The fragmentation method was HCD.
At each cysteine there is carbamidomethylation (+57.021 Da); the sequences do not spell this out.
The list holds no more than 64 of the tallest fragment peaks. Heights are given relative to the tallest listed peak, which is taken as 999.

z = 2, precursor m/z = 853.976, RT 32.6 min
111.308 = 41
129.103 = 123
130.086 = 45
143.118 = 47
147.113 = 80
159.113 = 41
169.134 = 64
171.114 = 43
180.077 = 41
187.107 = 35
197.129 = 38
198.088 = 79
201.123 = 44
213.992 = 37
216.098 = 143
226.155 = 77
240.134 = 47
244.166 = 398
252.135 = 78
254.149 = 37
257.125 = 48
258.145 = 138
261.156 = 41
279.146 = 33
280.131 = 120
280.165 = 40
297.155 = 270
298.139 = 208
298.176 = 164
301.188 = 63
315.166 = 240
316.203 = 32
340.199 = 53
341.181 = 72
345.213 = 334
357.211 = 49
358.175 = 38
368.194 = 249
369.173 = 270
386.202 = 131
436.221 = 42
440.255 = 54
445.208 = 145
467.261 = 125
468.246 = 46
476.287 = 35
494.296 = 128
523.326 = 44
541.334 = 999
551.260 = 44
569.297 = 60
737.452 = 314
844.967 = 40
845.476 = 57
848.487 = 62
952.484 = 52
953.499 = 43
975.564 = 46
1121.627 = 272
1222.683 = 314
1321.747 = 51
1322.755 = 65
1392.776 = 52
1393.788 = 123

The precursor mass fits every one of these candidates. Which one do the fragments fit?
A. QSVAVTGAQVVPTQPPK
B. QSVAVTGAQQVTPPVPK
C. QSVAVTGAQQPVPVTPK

Option C.

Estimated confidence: secure
Marked peaks:
129.103 y1-H2O
130.086 y1-NH3
143.118 internal VA-CO
147.113 y1
159.113 internal SV-CO
169.134 internal PV-CO
171.114 internal VA
187.107 internal SV
197.129 internal PV
198.088 b2-H2O
201.123 internal VT
216.098 b2
226.155 y2-H2O
240.134 internal SVA-H2O
244.166 y2
257.125 internal QQ
258.145 internal SVA
280.165 internal PVT-H2O
297.155 b3-H2O
298.139 b3-NH3
298.176 internal PVT
315.166 b3
345.213 y3
357.211 internal SVAV
368.194 b4-H2O
369.173 b4-NH3
386.202 b4
467.261 b5-H2O
468.246 b5-NH3
494.296 internal PVPVT
523.326 y5-H2O
541.334 y5
569.297 b6-NH3
737.452 y7
844.967 parent-H2O²⁺
845.476 parent-H2O²⁺ isotope
848.487 y8-NH3
952.484 b10-H2O
975.564 y9-H2O
1121.627 y11
1222.683 y12
1321.747 y13
1322.755 y13 isotope
1392.776 y14